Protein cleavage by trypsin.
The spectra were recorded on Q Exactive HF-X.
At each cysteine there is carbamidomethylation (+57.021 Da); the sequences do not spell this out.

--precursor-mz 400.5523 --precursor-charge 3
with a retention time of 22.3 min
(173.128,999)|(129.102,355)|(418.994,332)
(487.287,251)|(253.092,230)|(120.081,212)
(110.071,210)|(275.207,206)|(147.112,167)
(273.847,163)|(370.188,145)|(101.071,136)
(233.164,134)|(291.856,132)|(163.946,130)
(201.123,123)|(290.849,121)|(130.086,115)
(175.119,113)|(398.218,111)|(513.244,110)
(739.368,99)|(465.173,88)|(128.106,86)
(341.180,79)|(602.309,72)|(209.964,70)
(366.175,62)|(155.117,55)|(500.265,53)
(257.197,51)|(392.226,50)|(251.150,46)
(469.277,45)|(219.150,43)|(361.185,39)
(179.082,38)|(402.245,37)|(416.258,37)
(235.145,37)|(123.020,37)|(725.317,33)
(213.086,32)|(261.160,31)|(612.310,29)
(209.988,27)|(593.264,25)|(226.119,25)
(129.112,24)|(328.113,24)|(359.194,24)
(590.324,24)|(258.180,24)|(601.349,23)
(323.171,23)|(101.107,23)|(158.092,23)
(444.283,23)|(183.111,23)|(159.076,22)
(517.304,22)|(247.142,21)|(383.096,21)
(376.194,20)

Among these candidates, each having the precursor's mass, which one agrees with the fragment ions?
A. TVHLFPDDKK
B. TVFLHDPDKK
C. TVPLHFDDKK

Option B.

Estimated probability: 99%
Assigned peaks: 101.107: immonium K, 110.071: immonium H, 120.081: immonium F, 129.102: y1-H2O, 130.086: y1-NH3, 147.112: y1, 173.128: a2, 183.111: b2-H2O, 201.123: b2, 213.086: internal-DP, 219.150: internal-VF-CO, 233.164: internal-FL-CO, 235.145: y4-H2O²⁺, 247.142: internal-VF, 251.150: internal-LH, 253.092: internal-HD, 257.197: y2-H2O, 258.180: y2-NH3, 261.160: internal-FL, 275.207: y2, 328.113: internal-DPD, 341.180: internal-PDK, 361.185: y6-H2O²⁺, 366.175: internal-LHD, 370.188: y6²⁺, 398.218: internal-FLH, 465.173: internal-HDPD, 469.277: y4-H2O, 487.287: y4, 500.265: y8²⁺, 513.244: internal-FLHD, 602.309: y5, 739.368: y6